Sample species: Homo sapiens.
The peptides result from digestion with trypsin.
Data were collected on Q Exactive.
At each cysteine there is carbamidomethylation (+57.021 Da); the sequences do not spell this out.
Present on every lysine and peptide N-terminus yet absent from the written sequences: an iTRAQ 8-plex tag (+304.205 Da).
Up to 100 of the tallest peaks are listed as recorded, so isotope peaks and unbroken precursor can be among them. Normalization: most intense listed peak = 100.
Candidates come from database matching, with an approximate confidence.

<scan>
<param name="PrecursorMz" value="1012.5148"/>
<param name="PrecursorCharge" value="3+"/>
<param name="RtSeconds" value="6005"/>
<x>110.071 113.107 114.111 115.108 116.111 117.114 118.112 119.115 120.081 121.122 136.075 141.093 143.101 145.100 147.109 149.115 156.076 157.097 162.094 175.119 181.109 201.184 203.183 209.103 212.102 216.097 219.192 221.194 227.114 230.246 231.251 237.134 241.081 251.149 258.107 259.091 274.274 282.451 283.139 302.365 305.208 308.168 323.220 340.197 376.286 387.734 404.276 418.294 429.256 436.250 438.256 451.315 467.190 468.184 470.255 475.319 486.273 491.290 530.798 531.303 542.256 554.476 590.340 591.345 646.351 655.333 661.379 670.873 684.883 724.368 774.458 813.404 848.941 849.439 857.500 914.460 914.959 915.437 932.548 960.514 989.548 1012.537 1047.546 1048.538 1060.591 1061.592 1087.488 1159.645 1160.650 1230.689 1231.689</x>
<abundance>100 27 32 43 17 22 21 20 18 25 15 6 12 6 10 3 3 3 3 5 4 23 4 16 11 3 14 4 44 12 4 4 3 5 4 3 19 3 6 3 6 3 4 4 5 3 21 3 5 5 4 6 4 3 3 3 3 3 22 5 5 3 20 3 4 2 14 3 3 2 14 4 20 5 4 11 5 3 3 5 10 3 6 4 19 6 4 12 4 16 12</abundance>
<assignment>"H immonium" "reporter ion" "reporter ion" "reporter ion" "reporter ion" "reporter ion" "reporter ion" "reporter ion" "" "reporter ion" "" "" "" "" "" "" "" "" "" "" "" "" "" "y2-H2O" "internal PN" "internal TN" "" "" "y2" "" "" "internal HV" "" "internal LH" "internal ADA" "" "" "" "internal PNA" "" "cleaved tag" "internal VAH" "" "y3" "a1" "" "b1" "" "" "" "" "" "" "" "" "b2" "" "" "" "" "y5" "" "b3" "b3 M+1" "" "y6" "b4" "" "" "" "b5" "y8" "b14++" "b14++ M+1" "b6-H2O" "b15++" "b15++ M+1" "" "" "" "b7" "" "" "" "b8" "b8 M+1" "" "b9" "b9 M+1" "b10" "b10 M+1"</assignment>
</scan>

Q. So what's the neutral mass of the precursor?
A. The m/z less the proton mass (1.00728), all multiplied by 3, is 3034.523 Da.

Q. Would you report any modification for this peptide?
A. No modification to report.

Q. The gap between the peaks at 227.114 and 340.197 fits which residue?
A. The spacing comes out at 113.083. That corresponds to leucine or isoleucine (L/I), residue mass 113.084.

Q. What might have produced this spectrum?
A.
* VADALTNAVAHVDDMPNALSALSDLHA | secure, 99%

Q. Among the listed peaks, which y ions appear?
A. y2, y3, y5, y6 and y8.

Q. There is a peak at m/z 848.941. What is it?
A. That's b14++ at m/z 848.941, in other words the first 14 residues (VADALTNAVAHVDD), charge 2+.